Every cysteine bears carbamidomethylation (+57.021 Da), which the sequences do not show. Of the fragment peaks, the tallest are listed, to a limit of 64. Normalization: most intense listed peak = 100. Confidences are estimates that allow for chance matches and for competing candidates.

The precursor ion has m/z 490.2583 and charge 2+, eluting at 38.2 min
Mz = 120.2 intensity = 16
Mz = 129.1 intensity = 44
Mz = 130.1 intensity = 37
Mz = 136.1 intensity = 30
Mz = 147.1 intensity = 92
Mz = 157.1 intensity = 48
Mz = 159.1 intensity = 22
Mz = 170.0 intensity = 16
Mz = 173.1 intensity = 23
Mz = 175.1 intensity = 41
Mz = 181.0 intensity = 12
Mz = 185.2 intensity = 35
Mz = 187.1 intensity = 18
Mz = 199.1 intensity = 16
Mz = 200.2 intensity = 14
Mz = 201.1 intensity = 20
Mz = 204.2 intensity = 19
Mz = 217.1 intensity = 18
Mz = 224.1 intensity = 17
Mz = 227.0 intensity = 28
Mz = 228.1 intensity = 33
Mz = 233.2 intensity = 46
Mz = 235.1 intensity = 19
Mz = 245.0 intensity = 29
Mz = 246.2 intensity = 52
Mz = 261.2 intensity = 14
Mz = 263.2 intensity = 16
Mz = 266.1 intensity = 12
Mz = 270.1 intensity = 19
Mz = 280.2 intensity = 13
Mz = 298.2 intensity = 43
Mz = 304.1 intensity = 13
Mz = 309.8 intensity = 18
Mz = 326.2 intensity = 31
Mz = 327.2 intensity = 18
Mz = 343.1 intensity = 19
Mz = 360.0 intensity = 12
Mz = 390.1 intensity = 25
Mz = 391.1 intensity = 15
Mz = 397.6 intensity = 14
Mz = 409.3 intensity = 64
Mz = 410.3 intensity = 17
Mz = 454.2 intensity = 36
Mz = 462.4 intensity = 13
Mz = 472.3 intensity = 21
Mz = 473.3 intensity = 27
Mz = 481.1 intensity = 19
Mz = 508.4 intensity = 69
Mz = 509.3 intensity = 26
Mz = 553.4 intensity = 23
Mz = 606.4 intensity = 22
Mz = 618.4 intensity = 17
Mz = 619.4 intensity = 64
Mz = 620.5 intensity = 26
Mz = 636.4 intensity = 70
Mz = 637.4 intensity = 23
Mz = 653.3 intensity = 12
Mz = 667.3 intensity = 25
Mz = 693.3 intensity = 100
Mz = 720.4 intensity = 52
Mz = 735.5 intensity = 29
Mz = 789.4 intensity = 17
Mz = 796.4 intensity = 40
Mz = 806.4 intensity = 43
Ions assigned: 147.1 y1 | 636.4 y5 | 508.4 y4 | 409.3 y3 | 246.2 y2 | 129.1 y1-H2O | 454.2 b4-H2O | 326.2 b3-H2O | 136.1 imm Y | 245.0 b2 | 735.5 y6 | 227.0 b2-H2O | 509.3 y4 M+1 | 637.4 y5 M+1 | 553.4 b5-H2O | 472.3 b4 | 217.1 a2 | 410.3 y3 M+1
Proposed sequence: EDVQVYVK
Conf.: 0.99
Alternative assignments: n/a
Molecular formula: C44H70N10O15 | Precursor mass error: -0.2 ppm | Intensity explained: 37% | Cleavages seen: 6 of 7 | Precursor neutral mass: 978.502 Da | Order taken from the database: E1-D2

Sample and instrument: The protease here was trypsin. The peptide ions were fragmented by HCD; the mass spectrometer was Orbitrap Fusion. Fragments were measured at unit resolution, so match them within 0.5 m/z.